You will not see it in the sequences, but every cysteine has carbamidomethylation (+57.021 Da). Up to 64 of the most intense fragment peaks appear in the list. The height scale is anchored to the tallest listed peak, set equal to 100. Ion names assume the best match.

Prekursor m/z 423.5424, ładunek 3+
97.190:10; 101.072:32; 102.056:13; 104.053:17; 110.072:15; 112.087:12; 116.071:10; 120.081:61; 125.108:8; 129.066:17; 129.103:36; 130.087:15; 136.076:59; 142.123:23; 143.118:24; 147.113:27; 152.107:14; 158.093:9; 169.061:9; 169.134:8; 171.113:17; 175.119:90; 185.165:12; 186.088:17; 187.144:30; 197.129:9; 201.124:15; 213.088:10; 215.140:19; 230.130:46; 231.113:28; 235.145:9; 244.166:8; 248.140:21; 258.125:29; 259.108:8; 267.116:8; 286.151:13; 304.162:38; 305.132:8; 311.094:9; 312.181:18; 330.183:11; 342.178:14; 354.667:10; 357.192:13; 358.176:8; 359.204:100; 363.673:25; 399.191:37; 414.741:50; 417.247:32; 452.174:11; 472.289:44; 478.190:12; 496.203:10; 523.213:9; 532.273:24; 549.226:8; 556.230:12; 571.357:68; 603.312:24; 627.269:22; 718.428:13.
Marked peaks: 175.119: y1 | 304.162: y2 | 417.247: y3 | 556.230: y4 | 627.269: y5 | 363.673: y6²⁺ | 399.191: y7²⁺ | 215.140: b2 | 158.093: y1-NH3 | 286.151: y2-H2O | 305.132: y5-H2O²⁺ | 354.667: y6-H2O²⁺ | 197.129: b2-H2O | 187.144: a2 | 101.072: Imm-Q | 102.056: Imm-E | 112.087: Imm-R-NH3
First choice: LTQEAVADLER with an aluminium ion in place of three protons (+23.958 Da) (unlocalised) (prob. 0.90)
Precursor neutral mass: 1267.605 Da

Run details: Recorded for this sample: material: dried whole insect powder. Digestion protease: trypsin. What were the spectra measured on? Q Exactive HF.